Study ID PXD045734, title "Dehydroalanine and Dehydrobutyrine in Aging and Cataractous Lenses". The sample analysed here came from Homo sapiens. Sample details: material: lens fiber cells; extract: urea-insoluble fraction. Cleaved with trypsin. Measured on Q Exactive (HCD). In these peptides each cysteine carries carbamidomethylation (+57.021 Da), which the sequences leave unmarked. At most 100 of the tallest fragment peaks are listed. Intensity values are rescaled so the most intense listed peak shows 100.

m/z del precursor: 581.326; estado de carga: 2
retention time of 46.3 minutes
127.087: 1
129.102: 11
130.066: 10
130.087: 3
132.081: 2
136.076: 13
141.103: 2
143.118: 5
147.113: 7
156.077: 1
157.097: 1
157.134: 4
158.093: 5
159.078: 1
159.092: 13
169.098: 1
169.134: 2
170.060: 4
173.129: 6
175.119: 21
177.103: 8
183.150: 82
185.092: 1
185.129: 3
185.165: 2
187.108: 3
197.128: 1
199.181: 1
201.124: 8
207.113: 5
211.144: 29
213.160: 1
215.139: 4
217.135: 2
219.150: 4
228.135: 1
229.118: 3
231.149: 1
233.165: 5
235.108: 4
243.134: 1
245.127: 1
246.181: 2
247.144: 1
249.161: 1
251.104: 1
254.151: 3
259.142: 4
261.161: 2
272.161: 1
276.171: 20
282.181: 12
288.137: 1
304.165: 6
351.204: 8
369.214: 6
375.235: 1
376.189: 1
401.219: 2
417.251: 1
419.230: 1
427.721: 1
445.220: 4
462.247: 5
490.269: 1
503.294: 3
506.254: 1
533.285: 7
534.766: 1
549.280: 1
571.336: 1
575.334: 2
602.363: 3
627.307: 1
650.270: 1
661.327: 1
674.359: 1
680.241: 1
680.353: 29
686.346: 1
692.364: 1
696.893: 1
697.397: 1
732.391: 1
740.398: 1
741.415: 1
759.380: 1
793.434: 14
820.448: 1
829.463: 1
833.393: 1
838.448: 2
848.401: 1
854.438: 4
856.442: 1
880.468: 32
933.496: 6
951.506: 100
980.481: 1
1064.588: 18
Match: PIASIFAWTR (0.99)
Molecular formula: C56H84N14O13
Calculated mass: 1160.6342 Da
Share of listed intensity explained: 73%
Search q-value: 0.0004
Precursor neutral mass: 1160.637 Da
Order not shown by the fragments: none
What each peak is:
157.13 internal-IA-CO
158.09 y1-NH3
159.08 internal-AS
159.09 immonium W
173.13 internal-SI-CO
175.12 y1
183.15 a2
185.13 internal-IA
201.12 internal-SI
211.14 b2
233.17 internal-IF-CO
254.15 internal-IAS-H2O
259.14 y2-NH3
261.16 internal-IF
272.16 internal-IAS
276.17 y2
282.18 b3
288.14 internal-WT
351.20 b4-H2O
369.21 b4
419.23 internal-ASIF
445.22 y3-NH3
462.25 y3
533.29 y4
680.35 y5
793.43 y6
880.47 y7
933.50 y8-H2O
951.51 y8
1064.59 y9